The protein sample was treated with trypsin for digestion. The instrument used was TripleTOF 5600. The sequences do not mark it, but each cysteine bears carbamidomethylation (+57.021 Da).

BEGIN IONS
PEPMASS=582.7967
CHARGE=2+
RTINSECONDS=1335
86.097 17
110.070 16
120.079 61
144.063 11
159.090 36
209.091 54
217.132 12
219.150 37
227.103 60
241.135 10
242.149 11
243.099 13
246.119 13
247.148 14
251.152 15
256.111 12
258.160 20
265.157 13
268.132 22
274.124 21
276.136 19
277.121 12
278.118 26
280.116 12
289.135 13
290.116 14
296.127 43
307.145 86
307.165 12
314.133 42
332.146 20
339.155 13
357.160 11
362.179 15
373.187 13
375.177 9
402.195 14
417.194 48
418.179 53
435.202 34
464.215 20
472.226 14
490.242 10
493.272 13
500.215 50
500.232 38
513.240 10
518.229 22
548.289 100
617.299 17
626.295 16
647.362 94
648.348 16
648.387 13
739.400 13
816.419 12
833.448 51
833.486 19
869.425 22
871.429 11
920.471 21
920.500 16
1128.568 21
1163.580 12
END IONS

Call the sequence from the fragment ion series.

Taking the precursor at m/z 582.7967 with its charge of 2+, we get a neutral mass of 1163.579 Da.

Take water plus a proton (19.018) as the start and read the y series from the C-terminus:
y2 307.145: +288.127 = possibly C(+57.02) + K
y3 435.202: +128.057 = Q
y4 548.289: +113.087 = L/I
y5 647.362: +99.073 = V
y6 833.448: +186.086 = W
y7 920.471: +87.023 = S
Delta (MH+ - last y): 244.12 = possibly F + P, or L/I + M

b-ion series, N-terminus onward, starting at 1.007 (a proton):
b1 144.063: +143.056 = T with the terminal +42.01
b3 332.146: +188.083 = possibly S + T
b4 518.229: +186.083 = W
b5 617.299: +99.070 = V

Across the two ladders, b 144.063 to the complement of y 920.471: 101.06 = T

From these steps alone: [Acetyl]-TTSWVLQ[288.127]. L is written for L/I.

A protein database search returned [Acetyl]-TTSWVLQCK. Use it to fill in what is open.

288.127 Da is C[Carbamidomethyl]K, whose residues add up to 288.126.
Total: 1163.564 Da calculated, 1163.579 Da from the precursor.

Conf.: 0.99
Assigned peaks: imm(L/I) at 86.097, b1 at 144.063, imm(W) at 159.090, b2-H2O at 227.103, internal-LQ at 242.149, internal-SW-H2O at 256.111, internal-SW at 274.124, y2-H2O at 289.135, y2-NH3 at 290.116, y2 at 307.145, b3-H2O at 314.133, b3 at 332.146, internal-SWV at 373.187, y3-H2O at 417.194, y3-NH3 at 418.179, y3 at 435.202, b4-H2O at 500.215, b4 at 518.229, y4 at 548.289, b5 at 617.299, y5 at 647.362, y6-NH3 at 816.419, y6 at 833.448, y7 at 920.471